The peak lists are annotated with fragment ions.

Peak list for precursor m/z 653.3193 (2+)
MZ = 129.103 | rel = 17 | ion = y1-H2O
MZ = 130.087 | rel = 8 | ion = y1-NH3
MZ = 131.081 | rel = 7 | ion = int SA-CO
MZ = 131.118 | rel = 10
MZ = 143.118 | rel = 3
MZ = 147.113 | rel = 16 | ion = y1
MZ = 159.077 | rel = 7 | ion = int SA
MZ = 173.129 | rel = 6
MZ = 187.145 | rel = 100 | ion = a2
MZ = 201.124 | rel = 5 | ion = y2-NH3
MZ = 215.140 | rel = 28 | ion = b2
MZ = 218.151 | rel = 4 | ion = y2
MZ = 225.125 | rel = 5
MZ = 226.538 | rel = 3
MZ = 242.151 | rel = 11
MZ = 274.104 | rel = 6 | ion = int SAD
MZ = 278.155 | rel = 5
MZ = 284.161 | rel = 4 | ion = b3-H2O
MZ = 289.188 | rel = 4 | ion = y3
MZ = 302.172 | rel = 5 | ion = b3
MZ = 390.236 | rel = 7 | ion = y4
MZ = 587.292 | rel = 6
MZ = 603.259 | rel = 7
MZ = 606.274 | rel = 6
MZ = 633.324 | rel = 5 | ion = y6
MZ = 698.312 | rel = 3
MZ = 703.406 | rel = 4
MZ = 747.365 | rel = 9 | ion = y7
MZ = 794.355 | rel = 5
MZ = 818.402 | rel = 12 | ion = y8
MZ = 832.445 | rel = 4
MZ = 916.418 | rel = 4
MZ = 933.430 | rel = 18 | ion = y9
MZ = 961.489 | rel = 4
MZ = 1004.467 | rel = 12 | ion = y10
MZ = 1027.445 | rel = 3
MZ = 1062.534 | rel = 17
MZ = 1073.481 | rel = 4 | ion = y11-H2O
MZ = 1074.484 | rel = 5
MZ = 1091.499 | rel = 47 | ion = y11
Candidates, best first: {"TLSADANNETAAK": 0.99}
PTMs: none; Formula: C52H88N16O23; Backbone bonds with an ion: 10 of 12; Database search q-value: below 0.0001; From protein: Oligoendopeptidase, pepF/M3 family (Ferpe_1906, H9UEL2); Position in protein: 73-85; Organism: Fervidobacterium pennivorans; Neutral mass: 1304.624 Da; Order not shown by the fragments: T1-L2, N8-E9

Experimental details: Sample organism: Fervidobacterium pennivorans DSM 9078. Experimental condition: strain: DSM 9078; genome: CP003260. Proteins were proteolysed with trypsin. Analysis was carried out on Orbitrap Exploris 480.